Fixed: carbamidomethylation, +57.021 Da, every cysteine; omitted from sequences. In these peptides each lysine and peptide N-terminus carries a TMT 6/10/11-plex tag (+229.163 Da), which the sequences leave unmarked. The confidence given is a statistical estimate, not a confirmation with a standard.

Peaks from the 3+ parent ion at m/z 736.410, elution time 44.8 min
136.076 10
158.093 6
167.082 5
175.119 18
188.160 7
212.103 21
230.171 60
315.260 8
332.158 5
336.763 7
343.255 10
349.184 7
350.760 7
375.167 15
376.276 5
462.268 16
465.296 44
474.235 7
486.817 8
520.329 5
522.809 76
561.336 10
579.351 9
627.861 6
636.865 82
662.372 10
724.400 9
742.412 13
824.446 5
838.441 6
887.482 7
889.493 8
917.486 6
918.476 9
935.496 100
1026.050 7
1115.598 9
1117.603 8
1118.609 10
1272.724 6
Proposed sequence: LKGGDDLDPNYVLSSR (99%)
Modified residues: only the fixed ones
Molecular formula: C91[13C]8H161N23[15N]2O31
Calculated mass: 2206.1999 Da
Matched intensity: 85%
Backbone bonds with an ion: 12 of 15
From protein: Creatine kinase M-type (Ckm, P07310)
Location: 115-130
Protein's organism: Mus musculus
Measured neutral mass: 2206.208 Da
Residues the ladder does not order: G3-D5
Fragment ions:
- y1 +R, 175.119
- y3 +SS, 349.184
- y4 +L, 462.268
- y5 +V, 561.336
- y6 +Y, 724.400
- y7 +N, 838.441
- y8 +P, 935.496
- b1 +L, 343.255
- b2(2+) +K, 350.760
- b5(2+) +GGD, 465.296
- b6(2+) +D, 522.809
- b7(2+) +L, 579.351
- b8 +D, 1272.724
- b8(2+), 636.865
- b10(2+) +PN, 742.412
- y1-NH3, 158.093
- y3-NH3, 332.158
- y8-H2O, 917.486
- y8-NH3, 918.476
- b8-H2O(2+), 627.861
- a1, 315.260
- int PN, 212.103
- int PNY, 375.167
- int PNYV, 474.235
- Imm-Y, 136.076
- tag ion, 230.171

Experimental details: Organism(s): Mus musculus. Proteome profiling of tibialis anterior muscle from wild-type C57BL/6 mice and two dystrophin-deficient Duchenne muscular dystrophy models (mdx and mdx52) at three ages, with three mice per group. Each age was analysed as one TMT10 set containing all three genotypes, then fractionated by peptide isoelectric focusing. Recorded for this sample: strain: C57BL/6 background; material: tibialis anterior muscle; health: mixed: healthy and Duchenne muscular dystrophy models; time: 80 weeks of age; multiplexed genotypes: wild type, mdx, mdx52 (3 mice each); fraction: IEF fraction 41. The protease here was trypsin. Data were collected with HCD fragmentation on Q Exactive.